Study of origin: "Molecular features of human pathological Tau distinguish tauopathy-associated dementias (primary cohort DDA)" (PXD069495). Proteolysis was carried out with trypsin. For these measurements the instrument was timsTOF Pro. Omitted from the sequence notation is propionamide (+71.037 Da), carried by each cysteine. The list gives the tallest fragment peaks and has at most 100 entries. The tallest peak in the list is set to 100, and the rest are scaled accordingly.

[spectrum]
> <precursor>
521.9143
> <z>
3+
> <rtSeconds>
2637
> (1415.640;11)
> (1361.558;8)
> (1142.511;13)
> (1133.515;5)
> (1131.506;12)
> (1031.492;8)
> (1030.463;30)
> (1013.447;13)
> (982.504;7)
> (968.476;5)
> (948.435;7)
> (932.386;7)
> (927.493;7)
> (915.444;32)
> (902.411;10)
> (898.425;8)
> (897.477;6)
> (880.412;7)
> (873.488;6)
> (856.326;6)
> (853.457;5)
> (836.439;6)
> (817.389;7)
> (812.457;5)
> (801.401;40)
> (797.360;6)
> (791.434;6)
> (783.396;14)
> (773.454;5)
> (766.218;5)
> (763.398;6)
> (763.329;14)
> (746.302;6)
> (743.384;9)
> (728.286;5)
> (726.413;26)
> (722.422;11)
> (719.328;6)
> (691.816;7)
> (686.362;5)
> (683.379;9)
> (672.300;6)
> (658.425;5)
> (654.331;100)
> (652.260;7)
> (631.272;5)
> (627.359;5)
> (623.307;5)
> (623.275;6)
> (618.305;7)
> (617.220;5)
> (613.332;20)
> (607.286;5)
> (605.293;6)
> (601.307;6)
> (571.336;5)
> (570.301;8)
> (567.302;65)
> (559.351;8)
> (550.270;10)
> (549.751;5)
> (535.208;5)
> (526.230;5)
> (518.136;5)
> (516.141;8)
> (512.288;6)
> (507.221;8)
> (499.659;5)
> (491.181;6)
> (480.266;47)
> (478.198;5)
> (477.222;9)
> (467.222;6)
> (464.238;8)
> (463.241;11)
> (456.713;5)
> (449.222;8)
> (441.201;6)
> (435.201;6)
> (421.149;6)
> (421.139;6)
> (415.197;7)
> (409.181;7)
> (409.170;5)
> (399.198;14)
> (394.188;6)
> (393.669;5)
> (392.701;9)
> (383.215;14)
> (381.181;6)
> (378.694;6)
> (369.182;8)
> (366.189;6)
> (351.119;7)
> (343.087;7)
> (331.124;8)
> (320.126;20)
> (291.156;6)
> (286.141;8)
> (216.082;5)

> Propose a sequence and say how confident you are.
FGDLTDNFSSPHAR (firm, 99%)

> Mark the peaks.
286.141 = GDL internal; 320.126 = b3; 331.124 = TDN internal; 366.189 = y3-17; 383.215 = y3; 409.181 = SSPH internal; 415.197 = b4-18; 449.222 = y8-18^2+; 463.241 = y4-17; 478.198 = TDNF internal; 480.266 = y4; 507.221 = y9-17^2+; 550.270 = y5-17; 567.302 = y5; 631.272 = b6-18; 654.331 = y6; 746.302 = b7-17; 763.329 = b7; 783.396 = y7-18; 801.401 = y7; 898.425 = y8-17; 915.444 = y8; 1013.447 = y9-17; 1030.463 = y9; 1131.506 = y10
Likely also present: GLFITIHDK, charge 2, m/z 522.30; its peaks: 399.198 = y3; 613.332 = y5; 726.413 = y6; 873.488 = y7